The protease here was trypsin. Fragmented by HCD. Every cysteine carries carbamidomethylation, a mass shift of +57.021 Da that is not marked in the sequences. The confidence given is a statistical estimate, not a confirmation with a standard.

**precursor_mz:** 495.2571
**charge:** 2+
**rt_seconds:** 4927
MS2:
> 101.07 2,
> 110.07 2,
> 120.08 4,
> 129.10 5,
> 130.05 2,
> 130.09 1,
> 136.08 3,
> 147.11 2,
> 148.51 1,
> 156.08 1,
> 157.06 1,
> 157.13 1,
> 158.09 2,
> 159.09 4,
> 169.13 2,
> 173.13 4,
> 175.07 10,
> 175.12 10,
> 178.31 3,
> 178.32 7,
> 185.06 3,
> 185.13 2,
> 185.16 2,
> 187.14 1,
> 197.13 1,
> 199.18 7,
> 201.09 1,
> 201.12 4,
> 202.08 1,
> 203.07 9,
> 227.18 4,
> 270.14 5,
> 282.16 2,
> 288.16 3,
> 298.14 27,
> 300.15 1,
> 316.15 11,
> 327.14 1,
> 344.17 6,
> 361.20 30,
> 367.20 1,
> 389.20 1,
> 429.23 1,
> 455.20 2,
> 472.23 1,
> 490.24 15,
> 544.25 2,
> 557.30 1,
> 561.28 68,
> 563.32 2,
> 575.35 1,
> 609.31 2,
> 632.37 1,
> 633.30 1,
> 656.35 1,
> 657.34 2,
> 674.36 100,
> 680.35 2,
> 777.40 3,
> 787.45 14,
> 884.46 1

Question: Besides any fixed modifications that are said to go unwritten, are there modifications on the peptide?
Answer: No, nothing to report.

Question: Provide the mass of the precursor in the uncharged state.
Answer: The calculation (m/z − 1.00728) × 2 returns 988.500 Da.

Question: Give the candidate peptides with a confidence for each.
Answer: DSILAEWR
Probability: 99%
Other possibilities: none in contention

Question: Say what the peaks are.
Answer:
ion	m/z
y1	175.12
y2	361.20
y3	490.24
y4	561.28
y5	674.36
y6	787.45
b2	203.07
b3	316.15
b4	429.23
y1-NH3	158.09
y2-NH3	344.17
y3-H2O	472.23
y4-NH3	544.25
y5-H2O	656.35
y5-NH3	657.34
b2-H2O	185.06
b3-H2O	298.14
a2	175.07
a3	288.16
internal-LA-CO	157.13
internal-SI-CO	173.13
internal-LA	185.13
internal-IL-CO	199.18
internal-AE	201.09
internal-SI	201.12
internal-IL	227.18
imm(W)	159.09

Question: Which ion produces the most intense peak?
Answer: The m/z 674.36 peak is y5, meaning the last 5 residues (LAEWR), charge 1+.

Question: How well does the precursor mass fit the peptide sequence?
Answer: +1.9 ppm, based on a calculated m/z of 495.2562.

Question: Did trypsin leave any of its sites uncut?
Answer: Zero missed sites.